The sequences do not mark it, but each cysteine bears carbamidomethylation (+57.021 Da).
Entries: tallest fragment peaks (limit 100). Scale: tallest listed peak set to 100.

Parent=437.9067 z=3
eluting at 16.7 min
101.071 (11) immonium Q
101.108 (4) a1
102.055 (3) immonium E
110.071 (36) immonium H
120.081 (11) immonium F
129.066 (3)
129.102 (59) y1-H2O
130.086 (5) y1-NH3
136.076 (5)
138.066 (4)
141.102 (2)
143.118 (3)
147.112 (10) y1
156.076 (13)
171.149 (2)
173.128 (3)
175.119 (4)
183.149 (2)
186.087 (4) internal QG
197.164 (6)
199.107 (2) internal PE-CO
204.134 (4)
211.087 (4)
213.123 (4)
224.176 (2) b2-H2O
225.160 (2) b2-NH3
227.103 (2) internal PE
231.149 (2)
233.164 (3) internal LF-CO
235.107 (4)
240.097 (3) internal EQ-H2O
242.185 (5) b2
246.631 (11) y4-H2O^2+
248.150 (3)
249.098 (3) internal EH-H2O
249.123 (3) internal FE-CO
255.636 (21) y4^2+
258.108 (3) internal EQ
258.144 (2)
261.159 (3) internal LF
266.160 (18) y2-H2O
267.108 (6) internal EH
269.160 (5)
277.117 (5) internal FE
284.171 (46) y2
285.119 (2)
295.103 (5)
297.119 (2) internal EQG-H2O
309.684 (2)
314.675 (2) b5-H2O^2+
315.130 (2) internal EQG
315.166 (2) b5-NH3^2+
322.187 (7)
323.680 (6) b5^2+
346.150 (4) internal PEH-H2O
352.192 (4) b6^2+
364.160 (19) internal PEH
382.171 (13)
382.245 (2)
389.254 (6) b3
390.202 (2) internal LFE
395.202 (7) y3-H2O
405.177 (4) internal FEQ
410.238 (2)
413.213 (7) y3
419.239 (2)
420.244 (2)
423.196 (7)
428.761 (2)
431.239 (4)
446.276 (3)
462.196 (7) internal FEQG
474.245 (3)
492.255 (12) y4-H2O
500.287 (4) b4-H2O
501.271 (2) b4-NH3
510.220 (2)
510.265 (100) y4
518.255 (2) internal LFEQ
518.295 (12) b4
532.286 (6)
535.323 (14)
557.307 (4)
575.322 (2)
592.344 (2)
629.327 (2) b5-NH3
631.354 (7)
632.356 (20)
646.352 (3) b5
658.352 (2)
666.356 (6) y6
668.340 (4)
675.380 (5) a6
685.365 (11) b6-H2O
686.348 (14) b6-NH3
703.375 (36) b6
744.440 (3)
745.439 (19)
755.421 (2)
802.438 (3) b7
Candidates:
1) KLFEQGVPEHK (confidence 99%)
PTMs: none; Calculated mass: 1310.6983 Da; Precursor mass error: -0.0 ppm; Cleavages seen: 9 of 10; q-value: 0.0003; From protein: Uncharacterized protein LOC116287130 isoform X1 (LOC116287130, A0A6P8HAV6); Location: 641-651; Residues whose order the peaks leave open: K1-L2

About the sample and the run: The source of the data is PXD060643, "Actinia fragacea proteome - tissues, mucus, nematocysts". Sampled organism(s): Actinia fragacea. Sample details: extract: SDT buffer protein extract, trypsin digest. Proteolytic enzyme: trypsin. Mass spectrometer Q Exactive HF, fragmentation HCD.